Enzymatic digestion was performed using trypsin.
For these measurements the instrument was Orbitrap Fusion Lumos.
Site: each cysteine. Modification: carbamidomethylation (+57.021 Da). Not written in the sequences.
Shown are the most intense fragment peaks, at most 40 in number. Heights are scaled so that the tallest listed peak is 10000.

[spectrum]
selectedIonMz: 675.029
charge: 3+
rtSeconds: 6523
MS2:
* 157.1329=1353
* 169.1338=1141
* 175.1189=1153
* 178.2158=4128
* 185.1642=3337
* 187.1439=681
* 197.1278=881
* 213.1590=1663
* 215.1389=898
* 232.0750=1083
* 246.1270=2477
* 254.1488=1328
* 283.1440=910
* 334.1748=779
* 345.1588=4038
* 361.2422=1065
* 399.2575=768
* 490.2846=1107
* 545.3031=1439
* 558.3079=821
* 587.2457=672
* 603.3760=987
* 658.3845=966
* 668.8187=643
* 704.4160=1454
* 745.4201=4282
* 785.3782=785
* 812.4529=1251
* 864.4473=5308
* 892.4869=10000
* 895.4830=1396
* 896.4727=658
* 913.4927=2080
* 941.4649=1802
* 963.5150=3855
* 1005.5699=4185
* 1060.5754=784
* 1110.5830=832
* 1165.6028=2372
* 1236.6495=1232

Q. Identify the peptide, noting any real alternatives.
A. LVLKEDNTFVCTLETLK
Posterior probability: 0.99

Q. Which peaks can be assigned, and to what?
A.
- y3+, 361.24
- y4+, 490.28
- y5+, 603.38
- y6+, 704.42
- y7+, 864.45
- y8+, 963.52
- y9+, 1110.58
- y13++, 785.38
- b2+, 213.16
- b7+, 812.45
- b8+, 913.49
- b9+, 1060.58
- b8-H2O+, 895.48
- b8-NH3+, 896.47
- a2+, 185.16

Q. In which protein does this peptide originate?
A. BTB/POZ domain-containing protein KCTD4 (KCTD4, Q8WVF5), residues 208 to 224.